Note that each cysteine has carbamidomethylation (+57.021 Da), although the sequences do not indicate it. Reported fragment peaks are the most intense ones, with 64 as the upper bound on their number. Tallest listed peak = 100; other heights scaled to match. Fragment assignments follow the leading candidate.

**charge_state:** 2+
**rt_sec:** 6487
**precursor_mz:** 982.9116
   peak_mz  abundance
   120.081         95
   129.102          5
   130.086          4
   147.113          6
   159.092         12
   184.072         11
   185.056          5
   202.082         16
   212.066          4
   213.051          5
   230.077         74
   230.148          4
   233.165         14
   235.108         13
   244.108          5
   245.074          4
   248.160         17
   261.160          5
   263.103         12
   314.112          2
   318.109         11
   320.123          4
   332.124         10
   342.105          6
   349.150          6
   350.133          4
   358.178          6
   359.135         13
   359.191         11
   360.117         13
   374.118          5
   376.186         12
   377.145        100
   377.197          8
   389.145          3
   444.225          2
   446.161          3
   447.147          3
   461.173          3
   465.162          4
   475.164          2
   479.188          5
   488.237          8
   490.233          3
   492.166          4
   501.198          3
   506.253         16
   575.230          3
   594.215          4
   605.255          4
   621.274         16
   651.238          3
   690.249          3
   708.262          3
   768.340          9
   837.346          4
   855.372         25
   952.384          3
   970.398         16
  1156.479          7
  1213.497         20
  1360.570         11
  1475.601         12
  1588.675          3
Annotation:
ion	m/z
y1 +K	147.113
y2 +T	248.160
y5 +DEE	621.274
y6 +F	768.340
y7 +S	855.372
y8 +D	970.398
y9 +W	1156.479
y10 +G	1213.497
y11 +F	1360.570
y12 +D	1475.601
y13 +I	1588.675
b2 +ND	230.077
b3 +F	377.145
b4 +I	490.233
b5 +D	605.255
y1-18	129.102
y1-17	130.086
y2-18	230.148
y3-18	359.191
y4-18	488.237
y8-18	952.384
b2-18	212.066
b2-17	213.051
b3-18	359.135
b3-17	360.117
a2	202.082
a3	349.150
int FI-28	233.165
int SF	235.108
int GW	244.108
int DE	245.074
int FI	261.160
int DF	263.103
int DFG	320.123
int DSF-18	332.124
int DSF	350.133
int DEE	374.118
int DFI	376.186
int WDS	389.145
int DSFD	465.162
int DEET	475.164
imm F	120.081
imm W	159.092
Peptide call: NDFIDFGWDSFDEETK (prob. 99%)
PTMs: none
Formula: C89H117N19O32
Calculated mass: 1963.8112 Da
Neutral mass: 1963.809 Da

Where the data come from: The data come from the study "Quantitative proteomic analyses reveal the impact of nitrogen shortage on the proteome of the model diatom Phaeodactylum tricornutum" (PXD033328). The sample material stems from Phaeodactylum tricornutum. Recorded for this sample: strain: Pt1 CCMP2561; material: cells; time: 7 days. Protein cleavage by trypsin. Instrument and fragmentation method: Q Exactive HF, HCD.